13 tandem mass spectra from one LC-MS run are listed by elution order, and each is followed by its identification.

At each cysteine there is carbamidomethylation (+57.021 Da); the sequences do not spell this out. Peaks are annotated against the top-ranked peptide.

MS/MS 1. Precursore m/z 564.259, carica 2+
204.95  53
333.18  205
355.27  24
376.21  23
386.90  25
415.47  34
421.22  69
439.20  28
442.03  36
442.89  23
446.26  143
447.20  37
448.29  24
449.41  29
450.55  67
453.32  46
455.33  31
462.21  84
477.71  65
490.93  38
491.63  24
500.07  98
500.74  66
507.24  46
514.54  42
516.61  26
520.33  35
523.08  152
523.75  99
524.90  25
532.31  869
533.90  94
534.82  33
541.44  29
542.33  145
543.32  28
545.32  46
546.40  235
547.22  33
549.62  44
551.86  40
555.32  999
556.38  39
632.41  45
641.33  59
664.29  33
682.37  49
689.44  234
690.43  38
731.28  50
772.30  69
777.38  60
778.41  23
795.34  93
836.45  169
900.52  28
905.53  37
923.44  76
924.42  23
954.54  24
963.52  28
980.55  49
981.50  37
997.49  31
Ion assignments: y(3) +GEK 333.18; y(4) +I 446.26; y(5) +V 545.32; y(6) +S 632.41; y(7) +G 689.44; y(8) +M[Oxidation] 836.45; y(9) +S 923.44; y(9) 2+ 462.21; y(10) +G 980.55; b(4) 439.20; b(7) +GSV 682.37; b(8) +I 795.34; y(9)-H2O 905.53; b(4)-H2O 421.22; b(7)-H2O 664.29; b(8)-H2O 777.38; p-H2O 2+ 555.32; y(4) 13C 447.20; y(7) 13C 690.43; b(8)-H2O 13C 778.41; y(9) 13C 924.42
Proposed sequence: M[Oxidation]GSM[Oxidation]GSVIGEK
Assignment confidence: almost certain
Alternatives: none in contention
Protein's organism: Staphylococcus aureus; Order not fixed by the main ion series: G9-K11

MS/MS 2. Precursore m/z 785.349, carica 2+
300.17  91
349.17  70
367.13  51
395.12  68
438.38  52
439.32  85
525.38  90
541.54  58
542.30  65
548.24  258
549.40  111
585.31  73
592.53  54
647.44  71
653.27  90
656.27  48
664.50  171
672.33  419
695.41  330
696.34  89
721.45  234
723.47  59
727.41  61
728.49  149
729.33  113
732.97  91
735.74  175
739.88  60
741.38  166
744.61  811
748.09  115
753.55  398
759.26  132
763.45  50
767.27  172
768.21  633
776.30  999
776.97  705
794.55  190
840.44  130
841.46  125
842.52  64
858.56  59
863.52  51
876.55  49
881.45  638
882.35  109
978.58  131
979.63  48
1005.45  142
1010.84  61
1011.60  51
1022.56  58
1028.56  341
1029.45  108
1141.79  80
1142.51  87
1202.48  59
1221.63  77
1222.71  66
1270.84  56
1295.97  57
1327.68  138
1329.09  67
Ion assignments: y(5) 548.24; y(6) +M[Oxidation] 695.41; y(7) +V 794.55; y(8) +S 881.45; y(9) +M[Oxidation] 1028.56; y(10) +L 1141.79; y(12) +GE 1327.68; y(12) 2+ 664.50; y(13) 2+ +N 721.45; b(3) +QNG 300.17; b(5) +EL 542.30; b(9) 1022.56; y(8)-H2O 863.52; b(5)-NH3 525.38; b(6)-NH3 672.33; b(8)-NH3 858.56; b(9)-NH3 1005.45; p-H2O 2+ 776.30; y(5) 13C 549.40; y(6) 13C 696.34; y(8) 13C 882.35; y(9) 13C 1029.45
Proposed sequence: QNGELM[Oxidation]SVM[Oxidation]SQGEK
Assignment confidence: almost certain
Alternatives: none in contention
Protein's organism: Staphylococcus aureus; Order not fixed by the main ion series: S10-K14

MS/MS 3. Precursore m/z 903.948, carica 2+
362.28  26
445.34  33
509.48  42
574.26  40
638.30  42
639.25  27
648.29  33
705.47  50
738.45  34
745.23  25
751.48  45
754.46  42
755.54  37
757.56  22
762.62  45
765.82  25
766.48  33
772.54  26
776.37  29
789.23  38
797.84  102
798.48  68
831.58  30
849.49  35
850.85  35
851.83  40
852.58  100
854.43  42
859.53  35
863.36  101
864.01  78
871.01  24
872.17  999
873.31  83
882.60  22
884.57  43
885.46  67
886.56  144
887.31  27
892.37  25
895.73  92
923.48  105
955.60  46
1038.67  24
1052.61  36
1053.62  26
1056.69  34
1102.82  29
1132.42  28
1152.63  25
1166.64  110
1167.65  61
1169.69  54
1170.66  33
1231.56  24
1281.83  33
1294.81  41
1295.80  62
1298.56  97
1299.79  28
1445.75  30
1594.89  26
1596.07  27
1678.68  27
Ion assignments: y(3) +TNK 362.28; y(4) +M[Oxidation] 509.48; y(5) +E 638.30; y(6) +L 751.48; y(7) +T 852.58; y(8) +A 923.48; y(9) +E 1052.61; y(10) +N 1166.64; y(11) +K 1294.81; y(12) 2+ +D 705.47; y(13) 2+ +N 762.62; y(14) +A 1594.89; y(14) 2+ 797.84; b(7) 755.54; b(8) +E 884.57; b(9) +A 955.60; b(10) +T 1056.69; b(11) +L 1169.69; b(13) +EM[Oxidation] 1445.75; b(7)-NH3 738.45; b(10)-H2O 1038.67; b(11)-NH3 1152.63; b(12)-NH3 1281.83; y(9) 13C 1053.62; y(10) 13C 1167.65; b(11) 13C 1170.66; y(14) 13C 1596.07
Proposed sequence: LVANDKNEATLEM[Oxidation]TNK
Assignment confidence: almost certain
Alternatives: none in contention
Protein's organism: Staphylococcus aureus; Order not fixed by the main ion series: L1-V2, T14-K16

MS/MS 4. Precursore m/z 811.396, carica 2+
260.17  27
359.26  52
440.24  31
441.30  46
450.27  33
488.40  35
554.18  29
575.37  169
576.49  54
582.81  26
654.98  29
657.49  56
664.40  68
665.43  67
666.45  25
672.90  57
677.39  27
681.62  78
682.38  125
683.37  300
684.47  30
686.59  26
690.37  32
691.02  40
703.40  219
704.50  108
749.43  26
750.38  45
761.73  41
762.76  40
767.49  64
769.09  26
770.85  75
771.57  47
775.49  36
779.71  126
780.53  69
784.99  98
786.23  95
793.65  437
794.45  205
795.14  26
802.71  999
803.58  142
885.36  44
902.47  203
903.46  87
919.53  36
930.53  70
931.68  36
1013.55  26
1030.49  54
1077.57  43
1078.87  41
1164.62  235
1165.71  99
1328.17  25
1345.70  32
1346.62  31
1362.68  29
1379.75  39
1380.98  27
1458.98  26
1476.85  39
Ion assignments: y(2) +LK 260.17; y(3) +V 359.26; y(4) +E 488.40; y(5) +S 575.37; y(6) +Q 703.40; y(8) +QV 930.53; y(9) +M[Oxidation] 1077.57; y(10) +S 1164.62; y(10) 2+ 582.81; y(12) +SQ 1379.75; y(12) 2+ 690.37; b(8) 919.53; b(4)-H2O 440.24; b(4)-NH3 441.30; b(8)-NH3 902.47; b(9)-NH3 1030.49; b(12)-NH3 1345.70; a(6) 664.40; p-H2O 2+ 802.71; y(5) 13C 576.49; y(6) 13C 704.50; b(8)-NH3 13C 903.46; y(8) 13C 931.68; y(10) 13C 1165.71; b(12)-NH3 13C 1346.62
Proposed sequence: QNSQSM[Oxidation]QVQSEVLK
Assignment confidence: almost certain
Alternatives: none in contention
Protein's organism: Staphylococcus aureus; Order not fixed by the main ion series: Q1-N2, S3-Q4, Q7-V8, L13-K14

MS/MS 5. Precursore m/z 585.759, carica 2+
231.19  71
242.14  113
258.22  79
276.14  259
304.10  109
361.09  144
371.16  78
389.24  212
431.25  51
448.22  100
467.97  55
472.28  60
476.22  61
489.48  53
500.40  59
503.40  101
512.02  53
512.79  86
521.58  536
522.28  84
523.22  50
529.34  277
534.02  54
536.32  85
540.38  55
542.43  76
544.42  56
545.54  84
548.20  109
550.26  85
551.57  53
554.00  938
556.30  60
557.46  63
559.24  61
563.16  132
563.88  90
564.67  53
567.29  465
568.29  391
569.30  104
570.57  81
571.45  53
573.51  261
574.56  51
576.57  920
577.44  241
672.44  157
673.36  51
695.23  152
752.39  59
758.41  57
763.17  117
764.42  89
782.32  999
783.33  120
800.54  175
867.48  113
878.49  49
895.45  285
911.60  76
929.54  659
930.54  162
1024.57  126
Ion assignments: y(2) +ER 304.10; y(4) +ED 548.20; y(5) +M[Oxidation] 695.23; y(6) +S 782.32; y(7) +I 895.45; y(8) 2+ +F 521.58; y(9) 2+ +A 557.46; b(3) +GAF 276.14; b(4) +I 389.24; b(5) +S 476.22; b(7) +M[Oxidation]E 752.39; b(8) +D 867.48; b(3)-H2O 258.22; b(4)-H2O 371.16; p-H2O 2+ 576.57; y(6) 13C 783.33
Proposed sequence: GAFISM[Oxidation]EDER
Assignment confidence: almost certain
Alternatives: none in contention
Protein's organism: Staphylococcus aureus; Order not fixed by the main ion series: E9-R10

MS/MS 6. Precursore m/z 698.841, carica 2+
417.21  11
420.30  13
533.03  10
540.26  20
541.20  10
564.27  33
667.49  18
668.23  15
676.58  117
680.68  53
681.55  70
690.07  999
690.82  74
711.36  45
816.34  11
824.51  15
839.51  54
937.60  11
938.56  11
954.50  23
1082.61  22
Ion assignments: y(3) +NQR 417.21; y(4) +F 564.27; y(5) +F 711.36; y(6) +K 839.51; y(7) +D 954.50; y(8) +Q 1082.61; b(4)-H2O 540.26; b(6)-NH3 816.34; p-H2O 2+ 690.07
Proposed sequence: QWQDKFFNQR
Assignment confidence: almost certain
Alternatives: none in contention
Protein's organism: Staphylococcus aureus; Order not fixed by the main ion series: Q1-W2, N8-R10

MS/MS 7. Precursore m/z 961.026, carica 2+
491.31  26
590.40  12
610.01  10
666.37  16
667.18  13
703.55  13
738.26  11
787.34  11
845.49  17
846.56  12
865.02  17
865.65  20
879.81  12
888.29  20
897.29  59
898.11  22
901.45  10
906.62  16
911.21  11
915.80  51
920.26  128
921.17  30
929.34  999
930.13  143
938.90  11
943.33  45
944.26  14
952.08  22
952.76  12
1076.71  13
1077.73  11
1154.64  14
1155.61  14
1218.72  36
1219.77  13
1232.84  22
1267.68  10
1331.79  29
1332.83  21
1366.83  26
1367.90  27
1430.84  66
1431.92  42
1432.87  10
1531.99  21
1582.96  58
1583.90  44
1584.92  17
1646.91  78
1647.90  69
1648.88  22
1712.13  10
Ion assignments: y(4) 491.31; y(5) +V 590.40; y(6) +L 703.55; y(10) 1232.84; b(10) 1218.72; b(11) +L 1331.79; b(12) +V 1430.84; b(13) +T 1531.99; b(14) +D 1646.91; p-H2O 2+ 952.08; b(10) 13C 1219.77; b(11) 13C 1332.83; b(12) 13C 1431.92; b(14) 13C 1647.90
Proposed sequence: M[Oxidation]VAELERPYILVTDKK
Assignment confidence: highly likely
Alternatives: none in contention
Protein's organism: Staphylococcus aureus; Order not fixed by the main ion series: M1-E6, R7-I10

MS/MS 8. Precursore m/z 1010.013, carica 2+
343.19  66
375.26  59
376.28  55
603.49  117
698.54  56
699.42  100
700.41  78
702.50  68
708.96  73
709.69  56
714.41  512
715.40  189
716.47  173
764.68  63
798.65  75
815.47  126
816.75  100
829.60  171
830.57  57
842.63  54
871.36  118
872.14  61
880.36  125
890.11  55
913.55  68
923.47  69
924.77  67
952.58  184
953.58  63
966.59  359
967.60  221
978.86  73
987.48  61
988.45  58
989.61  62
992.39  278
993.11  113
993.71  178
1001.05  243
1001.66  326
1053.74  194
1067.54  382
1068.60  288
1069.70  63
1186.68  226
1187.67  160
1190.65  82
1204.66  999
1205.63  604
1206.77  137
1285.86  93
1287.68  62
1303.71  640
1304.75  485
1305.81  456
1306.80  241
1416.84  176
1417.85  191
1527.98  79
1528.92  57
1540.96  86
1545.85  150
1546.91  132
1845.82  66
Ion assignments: y(6) 714.41; y(7) +D 829.60; y(8) +H 966.59; y(9) +T 1067.54; y(10) +H 1204.66; y(11) +V 1303.71; y(12) +I 1416.84; y(12) 2+ 708.96; y(13) +E 1545.85; y(15) 2+ +NV 880.36; b(3) +FIN 375.26; b(5) +VE 603.49; b(6) +I 716.47; b(7) +V 815.47; b(8) +H 952.58; b(9) +T 1053.74; b(10) +H 1190.65; y(10)-H2O 1186.68; b(6)-H2O 698.54; b(6)-NH3 699.42; b(7)-NH3 798.65; b(11)-H2O 1287.68; p-H2O 2+ 1001.05; y(6) 13C 715.40; y(7) 13C 830.57; b(8) 13C 953.58; y(8) 13C 967.60; y(9) 13C 1068.60; y(10)-H2O 13C 1187.67; y(10) 13C 1205.63; y(11) 13C 1304.75; y(12) 13C 1417.85; y(13) 13C 1546.91
Proposed sequence: FINVEIVHTHDYASFAR
Assignment confidence: almost certain
Alternatives: none in contention
Order not fixed by the main ion series: F1-I2, Y12-R17

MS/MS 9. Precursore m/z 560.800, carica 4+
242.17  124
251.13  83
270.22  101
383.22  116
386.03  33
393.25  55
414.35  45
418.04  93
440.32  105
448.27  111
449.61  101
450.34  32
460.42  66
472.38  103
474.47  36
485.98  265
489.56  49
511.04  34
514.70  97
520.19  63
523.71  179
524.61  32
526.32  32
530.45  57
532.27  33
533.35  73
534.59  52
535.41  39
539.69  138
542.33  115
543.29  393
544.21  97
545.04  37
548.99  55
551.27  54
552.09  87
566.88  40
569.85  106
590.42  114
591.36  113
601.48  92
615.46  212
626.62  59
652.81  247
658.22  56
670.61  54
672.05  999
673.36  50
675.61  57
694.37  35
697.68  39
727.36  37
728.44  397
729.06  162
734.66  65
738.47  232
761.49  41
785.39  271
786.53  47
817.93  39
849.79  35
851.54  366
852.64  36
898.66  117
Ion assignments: y(4) 472.38; y(5) +A 543.29; y(7) +IE 785.39; y(8) +L 898.66; b(10) 2+ 615.46; b(11) 2+ +I 672.05; b(12) 2+ +L 728.44; b(13) 3+ +I 523.71; b(15) 3+ +EA 590.42; y(2)-H2O 242.17; y(5) 13C 544.21; y(7) 13C 786.53
Proposed sequence: VHHPNEILECILIEAPDLK
Assignment confidence: highly likely
Alternatives: none in contention
Protein's organism: Staphylococcus aureus; Order not fixed by the main ion series: V1-C10, P16-K19

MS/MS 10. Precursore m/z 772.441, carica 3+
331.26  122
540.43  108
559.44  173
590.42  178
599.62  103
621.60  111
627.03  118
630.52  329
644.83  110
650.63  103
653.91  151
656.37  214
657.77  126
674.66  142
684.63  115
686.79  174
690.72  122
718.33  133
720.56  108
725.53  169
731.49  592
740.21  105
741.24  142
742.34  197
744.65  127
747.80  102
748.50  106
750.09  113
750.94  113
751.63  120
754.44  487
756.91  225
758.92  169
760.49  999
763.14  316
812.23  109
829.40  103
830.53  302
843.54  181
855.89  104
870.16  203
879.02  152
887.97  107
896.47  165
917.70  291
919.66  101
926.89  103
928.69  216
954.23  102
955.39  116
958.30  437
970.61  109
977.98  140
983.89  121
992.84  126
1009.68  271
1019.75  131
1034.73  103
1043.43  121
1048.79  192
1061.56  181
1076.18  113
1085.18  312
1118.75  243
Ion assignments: y(3) +ALK 331.26; y(5) +VE 559.44; y(6) +A 630.52; y(7) +T 731.49; y(8) +V 830.53; y(9) +S 917.70; y(11) +GS 1061.56; y(12) +G 1118.75; y(14) 2+ +ST 653.91; b(8) 896.47; b(9) +I 1009.68; b(11) 2+ +ST 599.62; b(13) 2+ +GG 656.37; b(17) 2+ 843.54; b(18) 2+ +A 879.02; b(19) 2+ +V 928.69; b(22) 2+ +EAL 1085.18
Proposed sequence: KVVVIEDLISTGGSSVTAVEALK
Assignment confidence: almost certain
Alternatives: none in contention
Protein's organism: Staphylococcus aureus; Order not fixed by the main ion series: K1-L8, S10-T11, A21-L22

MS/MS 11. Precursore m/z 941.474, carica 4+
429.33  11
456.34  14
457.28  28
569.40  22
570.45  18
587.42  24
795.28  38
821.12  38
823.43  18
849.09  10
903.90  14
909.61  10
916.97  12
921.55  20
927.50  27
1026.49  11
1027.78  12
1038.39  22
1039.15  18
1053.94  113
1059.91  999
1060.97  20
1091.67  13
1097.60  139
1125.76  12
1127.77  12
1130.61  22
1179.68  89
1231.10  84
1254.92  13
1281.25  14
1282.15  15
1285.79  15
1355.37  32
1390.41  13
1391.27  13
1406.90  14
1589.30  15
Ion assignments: y(22) 2+ 1231.10; y(22) 3+ 821.12; y(25) 3+ +AM[Oxidation]T 927.50; y(29) 3+ 1059.91; y(30) 3+ +I 1097.60; y(31) 3+ +V 1130.61; y(32) 3+ +F 1179.68; b(5) 587.42; b(4)-NH3 457.28; b(5)-H2O 569.40; b(10)-NH3 1038.39; y(29)-H2O 3+ or y(29)-NH3 3+ 1053.94
Proposed sequence: QVFVIPGNEAM[Oxidation]TPIAEVHTEISEPDHQAILDFAK
Assignment confidence: highly likely
Alternatives: none in contention
Protein's organism: Staphylococcus aureus; Order not fixed by the main ion series: Q1-V2, P6-E9, A10-T12, P13-K34

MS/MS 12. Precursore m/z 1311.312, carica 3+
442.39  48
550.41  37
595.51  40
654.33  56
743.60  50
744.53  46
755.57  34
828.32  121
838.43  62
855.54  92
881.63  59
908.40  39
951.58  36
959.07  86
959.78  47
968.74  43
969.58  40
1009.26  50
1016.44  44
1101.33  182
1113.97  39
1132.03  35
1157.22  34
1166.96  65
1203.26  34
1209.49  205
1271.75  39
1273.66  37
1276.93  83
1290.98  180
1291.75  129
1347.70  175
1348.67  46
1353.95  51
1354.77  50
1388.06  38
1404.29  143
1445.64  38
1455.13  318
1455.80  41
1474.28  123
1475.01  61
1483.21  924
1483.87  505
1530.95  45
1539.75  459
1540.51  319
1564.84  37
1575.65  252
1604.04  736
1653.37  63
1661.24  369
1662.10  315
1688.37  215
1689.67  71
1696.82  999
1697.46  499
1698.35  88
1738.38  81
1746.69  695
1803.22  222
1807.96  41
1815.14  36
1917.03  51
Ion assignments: y(6) 743.60; y(14) 2+ 828.32; y(19) 2+ 1101.33; y(21) 2+ +SE 1209.49; y(22) 2+ +Y 1290.98; y(30) 2+ 1661.24; b(4) 442.39; b(9) 855.54; b(10) +I 968.74; b(20) 2+ 1009.26; b(9)-NH3 838.43
Proposed sequence: DNVLVADGAIGTILYSEGLDTCPEAYNLSHPDKVER
Assignment confidence: highly likely
Alternatives: none in contention
Protein's organism: Staphylococcus aureus; Order not fixed by the main ion series: D1-L4, V5-A6, D7-A9, G11-L14, S16-E17, G18-D20, T21-C22, P23-H30, P31-R36

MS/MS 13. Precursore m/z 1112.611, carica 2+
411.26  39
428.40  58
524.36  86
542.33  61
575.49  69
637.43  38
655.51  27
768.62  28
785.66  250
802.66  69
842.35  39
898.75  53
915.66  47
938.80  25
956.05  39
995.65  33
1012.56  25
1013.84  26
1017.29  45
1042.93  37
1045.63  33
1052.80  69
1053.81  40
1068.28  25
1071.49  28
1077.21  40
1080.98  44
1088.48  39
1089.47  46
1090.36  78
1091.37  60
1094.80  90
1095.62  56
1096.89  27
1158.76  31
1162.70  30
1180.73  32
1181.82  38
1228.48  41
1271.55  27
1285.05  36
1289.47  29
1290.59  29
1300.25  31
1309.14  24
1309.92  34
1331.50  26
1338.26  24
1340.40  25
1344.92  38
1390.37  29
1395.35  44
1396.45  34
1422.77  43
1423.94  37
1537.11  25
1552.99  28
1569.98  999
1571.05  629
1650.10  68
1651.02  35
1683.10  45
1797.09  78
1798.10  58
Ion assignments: y(4) 428.40; y(5) +F 575.49; y(7) +NI 802.66; y(8) +L 915.66; y(9) +H 1052.80; y(10) +Q 1180.73; y(13) +PEY 1569.98; y(14) +I 1683.10; b(5) 542.33; b(6) +I 655.51; b(11) 1309.92; b(12) +L 1422.77; b(14) +NI 1650.10; b(15) +F 1797.09; y(13)-NH3 1552.99; b(5)-H2O 524.36; y(13) 2+ or y(7)-NH3 785.66; y(9) 13C 1053.81; b(12) 13C 1423.94; y(13) 13C 1571.05; b(14) 13C 1651.02; b(15) 13C 1798.10
Proposed sequence: TVIDLIPEYQHLNIFPVGR
Assignment confidence: almost certain
Alternatives: none in contention
Protein's organism: Staphylococcus aureus; Order not fixed by the main ion series: T1-L5, P7-Y9, N13-I14, P16-R19

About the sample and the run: Sample from Staphylococcus aureus subsp. aureus str. Newman. The sample: strain: Newman; material: cells; medium: chemically defined medium without methionine; treatment: methionine addition after methionine deprivation; dose: 10 mM methionine; time: 60 min after methionine addition; method: Orbitrap Elite, label-free. Protease for the digest: trypsin. Fragmentation = CID. Fragments were measured at unit resolution, so match them within 0.5 m/z.